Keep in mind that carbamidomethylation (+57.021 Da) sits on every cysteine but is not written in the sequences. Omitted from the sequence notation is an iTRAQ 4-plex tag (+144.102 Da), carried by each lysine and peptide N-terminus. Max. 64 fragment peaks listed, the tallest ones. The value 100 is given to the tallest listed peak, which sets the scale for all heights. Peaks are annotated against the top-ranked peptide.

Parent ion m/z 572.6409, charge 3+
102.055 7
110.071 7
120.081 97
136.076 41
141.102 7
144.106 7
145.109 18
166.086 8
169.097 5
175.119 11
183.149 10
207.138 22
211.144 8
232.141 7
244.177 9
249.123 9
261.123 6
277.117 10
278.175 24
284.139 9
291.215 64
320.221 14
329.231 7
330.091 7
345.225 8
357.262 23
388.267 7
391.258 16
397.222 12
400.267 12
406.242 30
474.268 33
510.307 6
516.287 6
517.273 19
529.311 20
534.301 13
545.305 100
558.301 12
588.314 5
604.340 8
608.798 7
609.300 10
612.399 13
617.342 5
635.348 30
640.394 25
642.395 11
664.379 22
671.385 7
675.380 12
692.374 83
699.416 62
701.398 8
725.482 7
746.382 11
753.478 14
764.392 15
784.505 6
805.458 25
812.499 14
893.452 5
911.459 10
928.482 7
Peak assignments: 291.22 y1 +K | 406.24 y2 +D | 534.30 y3 +Q | 635.35 y4 +T | 764.39 y5 +E | 911.46 y6 +F | 232.14 b1 +S | 345.23 b2 +L | 474.27 b3 +E | 545.31 b4 +A | 692.37 b5 +F | 805.46 b6 +I | 516.29 y3-H2O | 517.27 y3-NH3 | 617.34 y4-H2O | 746.38 y5-H2O | 893.45 y6-H2O | 664.38 a5 | 249.12 int. FE-CO | 277.12 int. FE | 102.06 imm. E | 120.08 imm. F | 145.11 whole tag
Proposed peptides:
#1 SLEAFIFETQDK | 99%
Precursor mass error: -0.7 ppm
Bond coverage: 11 of 11
From protein: Hypoxia up-regulated protein 1 (Hyou1, Q9JKR6)
Species: Mus musculus
Neutral mass: 1714.901 Da
Order taken from the database: none

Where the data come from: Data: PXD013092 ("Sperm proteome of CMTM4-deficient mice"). Species: Mus musculus. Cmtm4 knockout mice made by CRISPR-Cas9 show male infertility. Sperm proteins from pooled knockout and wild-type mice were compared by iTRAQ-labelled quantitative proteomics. The sample: material: sperm; itraq mix: Cmtm4 knockout and wild type. The protease used was trypsin. MS used: Q Exactive.